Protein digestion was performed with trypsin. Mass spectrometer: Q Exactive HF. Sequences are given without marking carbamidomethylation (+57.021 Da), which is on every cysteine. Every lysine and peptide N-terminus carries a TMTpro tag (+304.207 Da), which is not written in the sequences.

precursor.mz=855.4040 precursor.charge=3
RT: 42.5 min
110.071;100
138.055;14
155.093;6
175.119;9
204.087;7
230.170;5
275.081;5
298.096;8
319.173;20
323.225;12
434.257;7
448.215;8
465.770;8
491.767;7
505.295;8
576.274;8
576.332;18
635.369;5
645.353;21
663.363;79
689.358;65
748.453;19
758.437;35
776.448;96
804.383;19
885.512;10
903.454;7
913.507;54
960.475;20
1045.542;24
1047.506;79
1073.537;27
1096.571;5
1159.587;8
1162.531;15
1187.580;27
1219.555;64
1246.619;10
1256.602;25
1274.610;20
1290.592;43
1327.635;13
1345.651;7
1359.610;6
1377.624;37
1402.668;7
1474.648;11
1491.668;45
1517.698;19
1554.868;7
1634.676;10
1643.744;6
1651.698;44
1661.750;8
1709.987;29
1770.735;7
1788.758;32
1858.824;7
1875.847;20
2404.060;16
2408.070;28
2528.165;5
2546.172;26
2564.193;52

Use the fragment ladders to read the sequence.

Taking the precursor at m/z 855.4040 with its charge of 3+, we get a neutral mass of 2563.190 Da.

y ladder from the C-terminus, baseline water + proton = 19.018:
y1 175.119: +156.101 = R
y3 319.173: +144.054 = a gap, perhaps G + S
y4 448.215: +129.042 = E
y5 576.274: +128.059 = Q
y6 689.358: +113.084 = L/I
y7 804.383: +115.025 = D
y8 903.454: +99.071 = V
y9 960.475: +57.021 = G
y10 1047.506: +87.031 = S
y11 1162.531: +115.025 = D
y12 1219.555: +57.024 = G
y13 1290.592: +71.037 = A
y14 1377.624: +87.032 = S
y15 1491.668: +114.044 = N
y16 1651.698: +160.030 = C(+57.02)
y17 1788.758: +137.060 = H
Going from the last y ion to the whole peptide (MH+): 775.44 = an unassigned stretch

The b series is read from the N-terminus and starts from a proton (1.007):
b1 434.257: +433.250 = E with the terminal +304.21
b2 505.295: +71.038 = A
b3 576.332: +71.037 = A
b4 663.363: +87.031 = S
b5 776.448: +113.085 = L/I
b6 913.507: +137.059 = H
b7 1073.537: +160.030 = C(+57.02)
b8 1187.580: +114.043 = N
b9 1274.610: +87.030 = S
b10 1345.651: +71.041 = A
b11 1402.668: +57.017 = G
b12 1517.698: +115.030 = D
b14 1661.750: +144.052 = a gap, perhaps G + S
b16 1875.847: +214.097 = a gap, perhaps D + V

Result: EAASLHCNSAGDSGVDLQE(144.054 Da)R, incomplete where a mass is shown. Any L could be I.

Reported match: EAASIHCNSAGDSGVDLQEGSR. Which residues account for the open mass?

144.054 = GS (calculated 144.053)
Whole peptide: calculated 2563.189 Da, measured 2563.190.

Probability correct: 99%
Peak assignments: 175.119 y1, 319.173 y3, 448.215 y4, 576.274 y5, 689.358 y6, 804.383 y7, 903.454 y8, 960.475 y9, 1047.506 y10, 1162.531 y11, 1219.555 y12, 1290.592 y13, 1377.624 y14, 1491.668 y15, 1651.698 y16, 1788.758 y17, 434.257 b1, 505.295 b2, 576.332 b3, 663.363 b4, 776.448 b5, 913.507 b6, 1073.537 b7, 1187.580 b8, 1274.610 b9, 1345.651 b10, 1402.668 b11, 1517.698 b12, 1661.750 b14, 1875.847 b16, 1359.610 y14-H2O, 1474.648 y15-NH3, 1634.676 y16-NH3, 1770.735 y17-H2O, 645.353 b4-H2O, 758.437 b5-H2O, 1256.602 b9-H2O, 1327.635 b10-H2O, 1643.744 b14-H2O, 1858.824 b16-NH3, 635.369 a4, 748.453 a5, 885.512 a6, 1045.542 a7, 1159.587 a8, 1246.619 a9, 2564.193 p, 275.081 int. CN, 298.096 int. HC, 110.071 H immonium